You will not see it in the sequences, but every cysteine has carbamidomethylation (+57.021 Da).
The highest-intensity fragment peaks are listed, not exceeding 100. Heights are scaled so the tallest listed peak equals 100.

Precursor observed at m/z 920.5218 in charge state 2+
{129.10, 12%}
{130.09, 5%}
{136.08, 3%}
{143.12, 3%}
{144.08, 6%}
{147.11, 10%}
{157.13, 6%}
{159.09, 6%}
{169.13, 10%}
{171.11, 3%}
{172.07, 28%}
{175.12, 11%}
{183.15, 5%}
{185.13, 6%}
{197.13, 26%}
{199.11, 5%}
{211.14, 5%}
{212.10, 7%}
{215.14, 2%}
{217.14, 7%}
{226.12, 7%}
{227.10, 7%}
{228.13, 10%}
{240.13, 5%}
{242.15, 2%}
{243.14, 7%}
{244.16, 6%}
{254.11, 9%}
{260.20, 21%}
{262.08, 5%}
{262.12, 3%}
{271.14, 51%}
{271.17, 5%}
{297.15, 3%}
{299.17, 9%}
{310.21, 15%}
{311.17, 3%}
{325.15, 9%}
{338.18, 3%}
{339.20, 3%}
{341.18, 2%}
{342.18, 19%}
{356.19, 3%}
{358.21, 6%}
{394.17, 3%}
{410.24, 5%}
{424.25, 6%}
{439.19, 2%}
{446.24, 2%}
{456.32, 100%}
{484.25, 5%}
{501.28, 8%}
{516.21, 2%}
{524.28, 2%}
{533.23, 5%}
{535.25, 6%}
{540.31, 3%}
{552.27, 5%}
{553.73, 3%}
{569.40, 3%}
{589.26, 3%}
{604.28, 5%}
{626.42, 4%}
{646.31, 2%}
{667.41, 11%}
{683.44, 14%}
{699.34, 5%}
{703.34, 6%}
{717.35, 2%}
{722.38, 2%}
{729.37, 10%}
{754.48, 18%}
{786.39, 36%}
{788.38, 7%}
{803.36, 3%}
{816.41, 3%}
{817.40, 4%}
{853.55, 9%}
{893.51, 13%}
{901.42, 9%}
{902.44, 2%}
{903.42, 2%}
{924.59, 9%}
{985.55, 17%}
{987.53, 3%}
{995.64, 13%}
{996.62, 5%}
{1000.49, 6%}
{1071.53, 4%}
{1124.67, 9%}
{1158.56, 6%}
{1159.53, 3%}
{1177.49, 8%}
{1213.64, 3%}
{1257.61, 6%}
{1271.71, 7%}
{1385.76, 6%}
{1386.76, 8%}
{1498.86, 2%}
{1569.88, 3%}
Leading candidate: NGVALNFEAAVAGGIPVIK (confidence 0.99)
Formula: C84H138N22O24
Error: +2.0 ppm
Bonds covered: 13 of 18
Source protein: Homoserine dehydrogenase (SAMN04488557_1552, A0A1I7NCB0)
Position in protein: 123-141
Neutral mass: 1839.029 Da
Stretches of unproven order: N1-G2, L5-F7, E8-A9, P16-V17
Ion assignments: 129.10: y1-H2O; 130.09: y1-NH3; 143.12: internal VA-CO; 144.08: a2; 147.11: y1; 157.13: internal AL-CO; 169.13: internal PV-CO; 171.11: internal VA; 172.07: b2; 183.15: internal IP-CO; 185.13: internal AL; 197.13: internal PV; 211.14: internal IP; 228.13: internal LN; 242.15: internal AAV; 243.14: a3; 254.11: b3-NH3; 260.20: y2; 262.12: internal NF; 271.14: b3; 299.17: internal ALN; 310.21: internal IPV; 325.15: b4-NH3; 342.18: b4; 446.24: internal ALNF; 456.32: y4; 552.27: b6-NH3; 569.40: y5; 626.42: y6; 683.44: y7; 699.34: b7-NH3; 754.48: y8; 853.55: y9; 924.59: y10; 1124.67: y12; 1498.86: y15

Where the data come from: The sample under study is from Hyphomicrobium sp. MC8b. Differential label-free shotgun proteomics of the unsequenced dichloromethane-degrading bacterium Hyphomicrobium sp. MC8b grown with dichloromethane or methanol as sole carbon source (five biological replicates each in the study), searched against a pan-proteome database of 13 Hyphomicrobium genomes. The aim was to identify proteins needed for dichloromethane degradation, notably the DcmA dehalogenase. enzyme=trypsin. The mass spectrometer was Q Exactive HF.